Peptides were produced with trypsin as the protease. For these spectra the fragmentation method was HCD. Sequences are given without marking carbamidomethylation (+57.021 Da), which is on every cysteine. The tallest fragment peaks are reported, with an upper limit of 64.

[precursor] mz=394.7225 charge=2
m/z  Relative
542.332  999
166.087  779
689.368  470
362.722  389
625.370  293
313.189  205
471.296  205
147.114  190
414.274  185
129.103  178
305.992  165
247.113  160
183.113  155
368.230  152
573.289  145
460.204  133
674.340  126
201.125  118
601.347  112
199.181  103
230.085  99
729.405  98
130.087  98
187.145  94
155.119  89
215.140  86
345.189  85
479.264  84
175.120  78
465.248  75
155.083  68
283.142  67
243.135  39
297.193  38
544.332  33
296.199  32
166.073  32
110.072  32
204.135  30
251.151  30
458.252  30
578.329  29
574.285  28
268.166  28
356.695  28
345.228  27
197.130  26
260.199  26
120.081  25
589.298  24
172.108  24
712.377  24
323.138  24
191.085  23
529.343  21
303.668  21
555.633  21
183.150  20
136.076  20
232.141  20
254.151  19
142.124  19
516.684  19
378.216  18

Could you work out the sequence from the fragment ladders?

With m/z 394.7225 and charge 2+, the precursor has a neutral mass of 787.430 Da.

Stepping through the y ions from the C-terminus, beginning from water plus a proton (19.018):
y1 147.114: +128.096 = K
y2 260.199: +113.085 = L/I
y4 414.274: +154.075 = a gap that fits G + P (order open)
y5 471.296: +57.022 = G
y6 542.332: +71.036 = A
y7 689.368: +147.036 = M(+15.99)
Step from the last y ion to MH+: 99.07 = V

Sequence with mass gaps: VM(ox)AG(154.075 Da)LK. Read L as L or I.

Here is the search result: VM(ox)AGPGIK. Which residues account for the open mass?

PG weighs 154.074, for the gap of 154.075.
The peptide's calculated mass is 787.426 Da.

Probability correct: 99%
Annotation: 129.103: y1-H2O, 130.087: y1-NH3, 147.114: y1, 183.113: b2-CH4SO, 247.113: b2, 254.151: b3-CH4SO, 260.199: y2, 268.166: internal-PGI, 283.142: internal-AGPG, 313.189: y7-CH4SO^2, 345.189: y7^2, 362.722: parent-CH4SO^2, 414.274: y4, 465.248: b6-CH4SO, 471.296: y5, 542.332: y6, 578.329: b7-CH4SO, 625.370: y7-CH4SO, 689.368: y7